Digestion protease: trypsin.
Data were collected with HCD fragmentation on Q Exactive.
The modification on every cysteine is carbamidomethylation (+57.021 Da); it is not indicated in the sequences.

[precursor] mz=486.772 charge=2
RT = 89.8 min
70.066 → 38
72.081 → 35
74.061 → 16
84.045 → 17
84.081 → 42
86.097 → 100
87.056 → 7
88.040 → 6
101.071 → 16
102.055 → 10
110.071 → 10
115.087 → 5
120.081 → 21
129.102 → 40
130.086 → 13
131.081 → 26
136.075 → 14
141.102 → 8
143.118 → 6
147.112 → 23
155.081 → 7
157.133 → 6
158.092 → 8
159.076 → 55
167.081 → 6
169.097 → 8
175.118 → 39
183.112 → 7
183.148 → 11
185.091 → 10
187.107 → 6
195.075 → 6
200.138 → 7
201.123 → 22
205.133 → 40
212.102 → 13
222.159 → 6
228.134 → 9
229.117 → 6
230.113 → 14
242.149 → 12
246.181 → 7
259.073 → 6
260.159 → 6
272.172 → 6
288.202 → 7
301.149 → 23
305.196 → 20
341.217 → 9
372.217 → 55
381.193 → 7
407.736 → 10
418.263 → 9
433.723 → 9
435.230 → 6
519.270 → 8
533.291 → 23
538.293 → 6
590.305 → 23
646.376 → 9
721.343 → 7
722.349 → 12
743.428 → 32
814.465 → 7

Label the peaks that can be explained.
86.097 = immonium L/I | 372.217 = y7^2 | 159.076 = b2 | 84.081 = immonium K-NH3 | 129.102 = y1-H2O | 70.066 = immonium P | 743.428 = y7 | 131.081 = a2 | 147.112 = y1 | 533.291 = y5 | 201.123 = int. SL | 230.113 = b3 | 130.086 = y1-NH3 | 212.102 = b3-H2O | 407.736 = y8^2 | 646.376 = y6 | 418.263 = y4 | 141.102 = int. AP-CO | 169.097 = int. AP | 183.112 = int. SL-H2O | 814.465 = y8 | 229.117 = int. IN[Deamidated]

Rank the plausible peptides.
1. SAAPIN[Deamidated]ASLK 0.99